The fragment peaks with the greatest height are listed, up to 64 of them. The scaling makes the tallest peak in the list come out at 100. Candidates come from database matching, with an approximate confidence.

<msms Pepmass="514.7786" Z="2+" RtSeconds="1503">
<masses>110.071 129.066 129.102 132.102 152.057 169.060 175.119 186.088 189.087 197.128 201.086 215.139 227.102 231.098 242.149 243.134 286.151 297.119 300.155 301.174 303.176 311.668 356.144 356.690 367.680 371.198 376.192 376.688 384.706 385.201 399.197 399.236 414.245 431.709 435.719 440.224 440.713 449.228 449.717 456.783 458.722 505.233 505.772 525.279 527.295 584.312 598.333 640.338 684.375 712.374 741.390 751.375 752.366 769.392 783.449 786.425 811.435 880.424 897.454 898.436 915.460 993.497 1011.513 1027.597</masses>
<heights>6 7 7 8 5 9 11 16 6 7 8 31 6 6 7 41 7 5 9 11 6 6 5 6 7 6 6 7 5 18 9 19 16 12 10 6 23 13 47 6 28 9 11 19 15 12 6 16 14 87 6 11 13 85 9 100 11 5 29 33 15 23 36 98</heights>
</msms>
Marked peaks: y1 +L at 132.102; y7 at 786.425; y8 +E at 915.460; b2 +LE at 243.134; b3 +R at 399.236; b4 +Q at 527.295; b5 +G at 584.312; b6 +Q at 712.374; b6++ at 356.690; b7 +G at 769.392; b7++ at 385.201; b8 +Q at 897.454; b8++ at 449.228; y2-H2O at 242.149; y3-NH3 at 300.155; y8-NH3 at 898.436; y8-NH3++ at 449.717; b7-H2O at 751.375; b7-NH3 at 752.366; b7-H2O++ at 376.192; b7-NH3++ at 376.688; b8-NH3 at 880.424; b8-H2O++ at 440.224; b8-NH3++ at 440.713; a2 at 215.139; a6 at 684.375; parent-H2O++ at 505.772; int. QG at 186.088; int. ER at 286.151
Leading candidate: LERQGQGQL, firm
Monoisotopic mass: 1027.5411 Da | Matched intensity: 61% | Backbone bonds with an ion: 8 of 8 | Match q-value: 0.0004 | Protein: DNA damage-binding protein 1 (DDB1, Q16531) | Protein positions: 367-375 | Taxon: Homo sapiens | Neutral mass: 1027.543 Da

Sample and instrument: The sample is from Homo sapiens. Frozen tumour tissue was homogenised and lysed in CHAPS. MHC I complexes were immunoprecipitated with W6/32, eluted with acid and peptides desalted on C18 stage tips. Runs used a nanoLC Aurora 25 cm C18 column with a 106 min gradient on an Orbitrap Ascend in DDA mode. Recorded for this sample: material: primary tumor tissue (colon); clinical group: colorectal adenocarcinoma; extract: HLA class I peptides (W6/32 immunoprecipitation). No protease was used to prepare these peptides. Spectra were acquired on Orbitrap Ascend.